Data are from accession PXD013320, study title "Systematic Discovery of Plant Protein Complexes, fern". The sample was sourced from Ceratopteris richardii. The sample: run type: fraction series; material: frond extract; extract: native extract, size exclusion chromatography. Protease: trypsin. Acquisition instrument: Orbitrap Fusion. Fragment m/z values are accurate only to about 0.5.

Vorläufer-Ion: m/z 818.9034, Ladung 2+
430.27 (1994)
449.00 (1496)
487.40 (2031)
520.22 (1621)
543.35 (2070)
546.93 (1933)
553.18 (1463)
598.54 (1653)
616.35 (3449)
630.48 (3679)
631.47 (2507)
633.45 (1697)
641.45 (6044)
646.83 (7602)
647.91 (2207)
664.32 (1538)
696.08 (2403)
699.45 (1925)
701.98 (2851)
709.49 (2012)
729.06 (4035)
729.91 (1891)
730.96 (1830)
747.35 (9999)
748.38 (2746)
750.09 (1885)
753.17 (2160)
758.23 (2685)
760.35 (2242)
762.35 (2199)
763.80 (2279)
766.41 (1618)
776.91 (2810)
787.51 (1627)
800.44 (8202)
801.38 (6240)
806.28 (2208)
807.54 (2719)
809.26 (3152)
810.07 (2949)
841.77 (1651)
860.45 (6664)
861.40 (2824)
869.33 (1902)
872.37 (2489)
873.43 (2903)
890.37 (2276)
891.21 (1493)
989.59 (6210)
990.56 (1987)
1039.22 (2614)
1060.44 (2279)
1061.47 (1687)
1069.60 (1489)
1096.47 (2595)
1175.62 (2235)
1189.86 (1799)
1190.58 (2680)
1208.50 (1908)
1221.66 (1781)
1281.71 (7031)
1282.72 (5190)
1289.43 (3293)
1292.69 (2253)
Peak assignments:
ion	m/z
y4	487.40
y5 +E	616.35
y6 +M	747.35
y7 +I	860.45
y8 +E	989.59
y9 +A	1060.44
y10 +D	1175.62
y11 +N	1289.43
y12++ +L	701.98
b8	890.37
b11 +MEA	1221.66
b7-NH3	760.35
b8-H2O	872.37
b8-NH3	873.43
y6 13C	748.38
y7 13C	861.40
b8 13C	891.21
y8 13C	990.56
y9 13C	1061.47
First choice: SFLNDAEIMEALQR
Match probability: 99%
Modifications: none; Molecular formula: C70H113N19O24S; Calculated mass: 1635.7927 Da; Precursor error: -0.3 ppm; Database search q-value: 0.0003; Protein: leucine--tRNA ligase (KP509_37G003200, A0A8T2Q5K9); Protein's organism: Ceratopteris richardii; Order taken from the database: S1-F2, L12-R14